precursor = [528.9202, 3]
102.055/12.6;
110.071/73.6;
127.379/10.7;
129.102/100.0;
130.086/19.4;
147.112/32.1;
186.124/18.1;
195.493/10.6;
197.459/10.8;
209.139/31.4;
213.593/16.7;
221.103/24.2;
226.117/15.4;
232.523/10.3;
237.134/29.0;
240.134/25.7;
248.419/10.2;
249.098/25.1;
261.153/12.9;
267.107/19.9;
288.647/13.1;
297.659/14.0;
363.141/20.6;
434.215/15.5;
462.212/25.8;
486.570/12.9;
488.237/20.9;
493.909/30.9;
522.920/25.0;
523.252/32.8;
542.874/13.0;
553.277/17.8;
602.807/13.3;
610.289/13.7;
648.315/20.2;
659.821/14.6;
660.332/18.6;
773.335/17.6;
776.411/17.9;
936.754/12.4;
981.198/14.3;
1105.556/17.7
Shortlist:
1. EHNVAEEKDEKEK (prob. 0.99)
Modified residues: none; Precursor error: -2.5 ppm; Share of listed intensity explained: 54%; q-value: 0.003; Stretches of unproven order: E1-H2, A5-E7, D9-E12
Fragment assignments: [(147.112, "y1+"), (648.315, "y5+"), (776.411, "y6+"), (1105.556, "y9+"), (553.277, "y9++"), (602.807, "y10++"), (659.821, "y11++"), (267.107, "b2+"), (129.102, "y1-H2O+"), (130.086, "y1-NH3+"), (249.098, "b2-H2O+"), (363.141, "b3-H2O+"), (462.212, "b4-H2O+"), (102.055, "a1+"), (522.920, "parent-H2O+++"), (523.252, "parent-NH3+++"), (110.071, "imm(H)")]

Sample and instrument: The biological source of the sample is Mus musculus. Conditions of this sample: genotype: wild type; material: forebrain; extract: integral membrane fraction (carbonate-extracted); time: adult. Digestion of the proteins employed trypsin.